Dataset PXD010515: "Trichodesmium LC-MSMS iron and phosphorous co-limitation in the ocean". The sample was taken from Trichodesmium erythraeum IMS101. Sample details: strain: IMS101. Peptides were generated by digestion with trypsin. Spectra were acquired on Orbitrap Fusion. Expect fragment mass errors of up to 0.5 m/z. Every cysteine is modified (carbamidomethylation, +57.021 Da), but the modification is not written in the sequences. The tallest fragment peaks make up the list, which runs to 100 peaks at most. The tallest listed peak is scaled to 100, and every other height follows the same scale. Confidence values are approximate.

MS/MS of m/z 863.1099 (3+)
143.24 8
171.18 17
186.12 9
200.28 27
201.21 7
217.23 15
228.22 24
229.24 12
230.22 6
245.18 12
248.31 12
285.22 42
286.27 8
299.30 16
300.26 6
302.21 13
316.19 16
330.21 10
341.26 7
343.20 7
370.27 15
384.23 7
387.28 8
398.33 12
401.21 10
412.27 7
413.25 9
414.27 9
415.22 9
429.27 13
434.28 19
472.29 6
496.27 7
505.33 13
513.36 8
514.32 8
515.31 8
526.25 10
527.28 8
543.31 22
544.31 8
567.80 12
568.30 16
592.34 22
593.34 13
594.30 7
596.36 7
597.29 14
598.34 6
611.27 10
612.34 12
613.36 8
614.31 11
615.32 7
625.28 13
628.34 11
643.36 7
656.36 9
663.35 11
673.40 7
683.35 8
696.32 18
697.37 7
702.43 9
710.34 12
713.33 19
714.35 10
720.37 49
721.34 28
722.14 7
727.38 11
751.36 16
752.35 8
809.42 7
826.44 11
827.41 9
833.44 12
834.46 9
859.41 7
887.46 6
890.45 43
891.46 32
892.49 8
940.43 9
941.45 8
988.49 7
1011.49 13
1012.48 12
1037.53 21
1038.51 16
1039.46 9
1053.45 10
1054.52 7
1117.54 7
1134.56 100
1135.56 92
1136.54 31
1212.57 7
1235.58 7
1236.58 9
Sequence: VANIDEAINLANNTPFGLGASAWTK, probability 99%
Mods: none
Chemical formula: C115H179N31O37
Intensity explained: 40%
Protein match: Aldehyde dehydrogenase (Tery_1926, Q113Z3)
Location: 371-395
Taxon: Trichodesmium erythraeum
Observed mass: 2586.308 Da
Order not shown by the fragments: V1-A2, E6-A7, L10-T14, W23-K25
Annotated peaks: y3 (434.28); y4 (505.33); y5 (592.34); y6 (663.35); y7 (720.37); y8 (833.44); y9 (890.45); y10 (1037.53); y11 (1134.56); y11^2+ (567.80); b2 (171.18); b3 (285.22); b4 (398.33); b5 (513.36); b7 (713.33); b8 (826.44); b9 (940.43); b14^2+ (727.38); y11-NH3 (1117.54); b5-NH3 (496.27); b6-NH3 (625.28); b7-NH3 (696.32); b8-NH3 (809.42); a4 (370.27); a6 (614.31); b7-NH3 isotope (697.37); b7 isotope (714.35); y7 isotope (721.34); y10 isotope (1038.51)